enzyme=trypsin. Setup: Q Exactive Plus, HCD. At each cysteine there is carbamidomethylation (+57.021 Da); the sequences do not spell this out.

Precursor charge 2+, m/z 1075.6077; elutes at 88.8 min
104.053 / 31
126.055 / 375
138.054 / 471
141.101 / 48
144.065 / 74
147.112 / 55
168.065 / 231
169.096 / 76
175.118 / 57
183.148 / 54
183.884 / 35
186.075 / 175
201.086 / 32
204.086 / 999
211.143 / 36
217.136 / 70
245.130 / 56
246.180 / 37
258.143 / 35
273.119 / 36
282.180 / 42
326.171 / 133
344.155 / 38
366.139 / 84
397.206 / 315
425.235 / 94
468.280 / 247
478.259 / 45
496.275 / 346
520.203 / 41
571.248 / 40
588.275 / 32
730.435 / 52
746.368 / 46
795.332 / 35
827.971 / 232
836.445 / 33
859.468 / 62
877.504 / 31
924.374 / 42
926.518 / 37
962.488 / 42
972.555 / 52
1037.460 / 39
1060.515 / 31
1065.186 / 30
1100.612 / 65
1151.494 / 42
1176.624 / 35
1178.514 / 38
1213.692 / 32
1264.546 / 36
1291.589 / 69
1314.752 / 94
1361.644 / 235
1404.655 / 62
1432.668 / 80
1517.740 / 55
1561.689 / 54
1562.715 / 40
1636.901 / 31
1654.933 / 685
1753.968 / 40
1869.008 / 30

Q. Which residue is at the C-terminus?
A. It is lysine (K).

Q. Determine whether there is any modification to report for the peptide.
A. No, nothing to report.

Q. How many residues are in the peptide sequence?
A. The peptide has 21 residues.

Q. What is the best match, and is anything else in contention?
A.
#1 APIDVPSGVTIQLEGQSLVVK | secure, 99%

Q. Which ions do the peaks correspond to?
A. 141.10 a2; 147.11 y1; 169.10 b2; 246.18 y2; 258.14 internal GVT; 273.12 internal GQS; 282.18 b3; 326.17 internal PID; 397.21 b4; 425.24 internal PIDV; 468.28 a5; 478.26 b5-H2O; 496.28 b5; 730.44 y7; 827.97 y16²⁺; 836.45 b9; 859.47 y8; 877.50 y17²⁺; 926.52 y18-NH3²⁺; 972.56 y9; 1100.61 y10; 1213.69 y11; 1314.75 y12; 1636.90 y16-H2O; 1654.93 y16; 1753.97 y17; 1869.01 y18